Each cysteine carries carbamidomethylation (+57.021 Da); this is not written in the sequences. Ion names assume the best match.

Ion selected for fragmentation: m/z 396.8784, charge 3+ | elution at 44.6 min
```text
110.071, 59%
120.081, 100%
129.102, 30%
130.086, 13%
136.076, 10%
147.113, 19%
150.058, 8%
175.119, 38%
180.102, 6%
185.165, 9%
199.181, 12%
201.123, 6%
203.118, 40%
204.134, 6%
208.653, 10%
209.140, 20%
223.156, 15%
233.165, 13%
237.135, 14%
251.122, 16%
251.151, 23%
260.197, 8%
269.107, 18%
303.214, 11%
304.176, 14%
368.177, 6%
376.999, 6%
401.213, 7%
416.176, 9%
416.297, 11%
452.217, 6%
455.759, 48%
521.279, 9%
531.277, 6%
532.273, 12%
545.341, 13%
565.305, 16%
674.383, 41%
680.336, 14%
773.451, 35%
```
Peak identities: 175.119 y1 +R; 303.214 y2 +K; 416.297 y3 +L; 208.653 y3++; 545.341 y4 +E; 674.383 y5 +E; 773.451 y6 +V; 455.759 y7++ +H; 304.176 y7+++; 521.279 y8++ +M; 416.176 b3 +FMH; 251.122 a2; 209.140 int. HV-CO; 237.135 int. HV; 269.107 int. MH; 368.177 int. MHV; 110.071 imm. H; 120.081 imm. F
Candidates: {"FMHVEELKR": "99%"}
Matched intensity: 62%
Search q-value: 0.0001
Protein's organism: Dehalobacter restrictus
Observed mass: 1187.613 Da
Order not shown by the fragments: none

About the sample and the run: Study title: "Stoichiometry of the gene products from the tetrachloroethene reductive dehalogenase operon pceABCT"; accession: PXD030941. The specimen is from Dehalobacter restrictus. enzyme=trypsin. Fragmentation by HCD; spectra measured on Orbitrap Exploris 480.